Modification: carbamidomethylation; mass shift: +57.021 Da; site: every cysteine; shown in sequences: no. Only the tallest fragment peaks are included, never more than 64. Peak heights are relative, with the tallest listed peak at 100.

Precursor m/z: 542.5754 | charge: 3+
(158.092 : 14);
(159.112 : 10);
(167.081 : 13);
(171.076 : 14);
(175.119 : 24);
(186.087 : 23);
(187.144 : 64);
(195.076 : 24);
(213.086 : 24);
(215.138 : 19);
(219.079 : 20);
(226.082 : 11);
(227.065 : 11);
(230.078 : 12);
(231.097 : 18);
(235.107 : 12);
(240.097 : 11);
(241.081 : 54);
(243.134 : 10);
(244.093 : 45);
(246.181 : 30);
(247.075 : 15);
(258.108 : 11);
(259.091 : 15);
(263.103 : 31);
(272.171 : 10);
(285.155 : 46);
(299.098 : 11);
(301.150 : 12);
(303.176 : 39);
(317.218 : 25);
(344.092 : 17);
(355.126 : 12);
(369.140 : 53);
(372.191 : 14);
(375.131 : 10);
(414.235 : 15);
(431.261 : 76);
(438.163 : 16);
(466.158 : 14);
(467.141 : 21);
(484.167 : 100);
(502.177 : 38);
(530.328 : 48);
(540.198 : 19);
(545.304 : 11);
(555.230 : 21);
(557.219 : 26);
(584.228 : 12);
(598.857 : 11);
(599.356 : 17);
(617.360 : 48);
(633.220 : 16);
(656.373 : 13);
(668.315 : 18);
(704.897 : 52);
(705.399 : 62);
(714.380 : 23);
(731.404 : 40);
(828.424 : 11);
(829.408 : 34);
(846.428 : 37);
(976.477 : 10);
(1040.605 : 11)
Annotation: 246.181 is y2+ +VK; 317.218 is y3+ +A; 159.112 is y3++; 431.261 is y4+ +N; 530.328 is y5+ +V; 617.360 is y6+ +S; 731.404 is y7+ +N; 846.428 is y8+ +D; 259.091 is b2+ +EE; 502.177 is b4+ +QD; 633.220 is b5+ +M; 414.235 is y4-NH3+; 714.380 is y7-NH3+; 828.424 is y8-H2O+; 829.408 is y8-NH3+; 976.477 is y9-NH3+; 241.081 is b2-H2O+; 369.140 is b3-H2O+; 484.167 is b4-H2O+; 231.097 is a2+; 158.092 is internal NA-CO; 186.087 is internal NA; 219.079 is internal DM-CO; 230.078 is internal DN; 235.107 is internal FD-CO; 240.097 is internal EQ-H2O; 244.093 is internal QD; 247.075 is internal DM; 258.108 is internal EQ; 263.103 is internal FD; 285.155 is internal VNA; 301.150 is internal NSV; 375.131 is internal QDM
Top candidate: EEQDMFDNSVNAVK
Confidence: 99%
Mods: none | Molecular formula: C67H104N18O27S | Monoisotopic mass: 1624.7039 Da | Error: +0.3 ppm | Bonds covered: 10 of 13 | Species: Ruegeria pomeroyi | Order taken from the database: Q3-D4, V13-K14

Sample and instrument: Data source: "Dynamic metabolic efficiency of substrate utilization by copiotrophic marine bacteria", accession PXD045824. The study covers Alteromonas macleodii and Ruegeria pomeroyi DSS-3. Sample details: strain: DSS-3; material: cells; medium: acetate. Proteins were digested with trypsin. The data come from Orbitrap Fusion.